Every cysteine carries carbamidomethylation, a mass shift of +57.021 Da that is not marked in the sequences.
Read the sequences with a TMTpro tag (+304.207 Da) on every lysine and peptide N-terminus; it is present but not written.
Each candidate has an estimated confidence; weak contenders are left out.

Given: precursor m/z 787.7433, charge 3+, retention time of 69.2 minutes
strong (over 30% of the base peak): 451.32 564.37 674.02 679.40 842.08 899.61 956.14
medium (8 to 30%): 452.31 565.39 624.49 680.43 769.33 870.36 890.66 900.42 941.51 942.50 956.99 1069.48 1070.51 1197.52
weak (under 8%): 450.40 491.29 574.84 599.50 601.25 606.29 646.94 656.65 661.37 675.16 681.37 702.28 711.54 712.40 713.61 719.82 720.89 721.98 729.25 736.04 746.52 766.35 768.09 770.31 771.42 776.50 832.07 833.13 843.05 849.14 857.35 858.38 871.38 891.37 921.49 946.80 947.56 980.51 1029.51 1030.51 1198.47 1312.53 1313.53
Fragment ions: 451.32: y1 +K | 564.37: y2 +I | 679.40: y3 +D | 921.49: y5 +EL | 646.94: y8++ +QDQ | 746.52: y10++ +AQ | 491.29: b1 +W | 606.29: b2 +D | 769.33: b3 +Y | 870.36: b4 +T | 941.51: b5 +A | 1069.48: b6 +Q | 1197.52: b7 +Q | 1312.53: b8 +D | 720.89: b9++ +Q | 842.08: b11++ +EL | 899.61: b12++ +D | 956.14: b13++ +I | 661.37: y3-H2O | 890.66: b12-H2O++ | 452.31: y1 isotope | 565.39: y2 isotope | 680.43: y3 isotope | 871.38: b4 isotope | 942.50: b5 isotope | 1070.51: b6 isotope | 1198.47: b7 isotope | 1313.53: b8 isotope
Peptide call: WDYTAQQDQELDIK
Confidence in the match: very high, 99%
Mods: only the fixed ones | Formula: C93[13C]14H163N21[15N]4O34 | Calculated mass: 2360.2145 Da | Precursor mass error: -2.7 ppm | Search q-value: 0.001 | Species: Homo sapiens | Measured neutral mass: 2360.208 Da

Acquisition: Taxonomy: Homo sapiens. The proteins had been digested by trypsin. Precursors were fragmented using CID; instrument: Orbitrap Eclipse. Expect fragment mass errors of up to 0.5 m/z.